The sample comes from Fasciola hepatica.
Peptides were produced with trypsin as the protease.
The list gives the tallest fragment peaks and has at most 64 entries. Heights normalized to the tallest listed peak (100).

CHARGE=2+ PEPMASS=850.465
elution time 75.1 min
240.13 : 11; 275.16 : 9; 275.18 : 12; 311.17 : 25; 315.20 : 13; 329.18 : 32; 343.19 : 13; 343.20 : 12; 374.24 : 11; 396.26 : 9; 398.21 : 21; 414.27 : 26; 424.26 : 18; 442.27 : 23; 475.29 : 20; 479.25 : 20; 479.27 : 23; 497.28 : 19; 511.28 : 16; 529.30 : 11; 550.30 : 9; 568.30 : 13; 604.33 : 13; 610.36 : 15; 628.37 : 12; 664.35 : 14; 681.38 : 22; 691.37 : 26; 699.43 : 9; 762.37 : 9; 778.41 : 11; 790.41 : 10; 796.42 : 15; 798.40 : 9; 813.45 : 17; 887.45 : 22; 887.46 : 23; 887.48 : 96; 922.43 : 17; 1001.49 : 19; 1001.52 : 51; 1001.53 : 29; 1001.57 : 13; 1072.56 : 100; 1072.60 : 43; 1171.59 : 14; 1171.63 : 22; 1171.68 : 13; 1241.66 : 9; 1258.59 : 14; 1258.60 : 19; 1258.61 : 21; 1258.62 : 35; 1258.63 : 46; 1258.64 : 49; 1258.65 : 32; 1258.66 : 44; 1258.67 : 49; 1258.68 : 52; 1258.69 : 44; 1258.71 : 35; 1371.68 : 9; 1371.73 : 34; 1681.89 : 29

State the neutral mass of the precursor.
With 1.00728 as the proton mass, (m/z − 1.00728) × 2 = 1698.915 Da.

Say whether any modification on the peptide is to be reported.
No, nothing to report.

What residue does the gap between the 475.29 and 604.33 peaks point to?
A gap of 129.04 fits glutamate (E), residue mass 129.04.

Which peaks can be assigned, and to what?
[(240.13, "b3-H2O"), (311.17, "b4-H2O"), (329.18, "b4"), (374.24, "y4"), (414.27, "a5"), (424.26, "b5-H2O"), (442.27, "b5"), (475.29, "y5"), (511.28, "b6-H2O"), (529.30, "b6"), (604.33, "y6"), (610.36, "b7-H2O"), (628.37, "b7"), (681.38, "b8-H2O"), (691.37, "y7"), (796.42, "b9-NH3"), (813.45, "b9"), (887.48, "y9"), (1001.53, "y10"), (1072.56, "y11"), (1171.63, "y12"), (1241.66, "y13-NH3"), (1258.66, "y13"), (1371.73, "y14")]

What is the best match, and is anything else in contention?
{"VGTAISVANPVSETVAGK": "very high, 99%"}